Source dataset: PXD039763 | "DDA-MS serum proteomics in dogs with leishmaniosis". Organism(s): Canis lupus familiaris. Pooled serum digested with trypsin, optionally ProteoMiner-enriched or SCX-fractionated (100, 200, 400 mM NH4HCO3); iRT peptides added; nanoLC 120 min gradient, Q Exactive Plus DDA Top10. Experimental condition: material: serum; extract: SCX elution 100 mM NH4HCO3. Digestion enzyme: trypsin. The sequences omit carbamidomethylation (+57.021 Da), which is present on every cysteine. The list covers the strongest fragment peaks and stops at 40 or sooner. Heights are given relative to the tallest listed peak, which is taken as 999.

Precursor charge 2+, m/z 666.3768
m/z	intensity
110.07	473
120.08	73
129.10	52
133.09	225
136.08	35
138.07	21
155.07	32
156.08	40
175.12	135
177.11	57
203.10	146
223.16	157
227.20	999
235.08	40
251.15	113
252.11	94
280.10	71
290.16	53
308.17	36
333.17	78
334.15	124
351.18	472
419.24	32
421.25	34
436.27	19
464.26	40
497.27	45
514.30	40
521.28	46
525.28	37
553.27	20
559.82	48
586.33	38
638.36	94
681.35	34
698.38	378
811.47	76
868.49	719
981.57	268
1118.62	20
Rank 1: VNHIGLPSPIER [99%]
Mods: none
Molecular formula: C59H98N18O17
Error: +2.5 ppm
Matched intensity: 63%
Bond coverage: 7 of 11
Precursor neutral mass: 1330.739 Da
Labelled peaks:
110.07	473	immonium H
120.08	73	?
129.10	52	?
133.09	225	?
136.08	35	?
138.07	21	?
155.07	32	?
156.08	40	?
175.12	135	y1
177.11	57	?
203.10	146	?
223.16	157	internal-HI-CO
227.20	999	?
235.08	40	?
251.15	113	internal-HI
252.11	94	internal-NH
280.10	71	?
290.16	53	?
308.17	36	internal-HIG
333.17	78	b3-H2O
334.15	124	b3-NH3
351.18	472	b3
419.24	32	?
421.25	34	internal-HIGL
436.27	19	a4
464.26	40	b4
497.27	45	y4-NH3
514.30	40	y4
521.28	46	b5
525.28	37	?
553.27	20	?
559.82	48	y10++
586.33	38	?
638.36	94	?
681.35	34	y6-NH3
698.38	378	y6
811.47	76	y7
868.49	719	y8
981.57	268	y9
1118.62	20	y10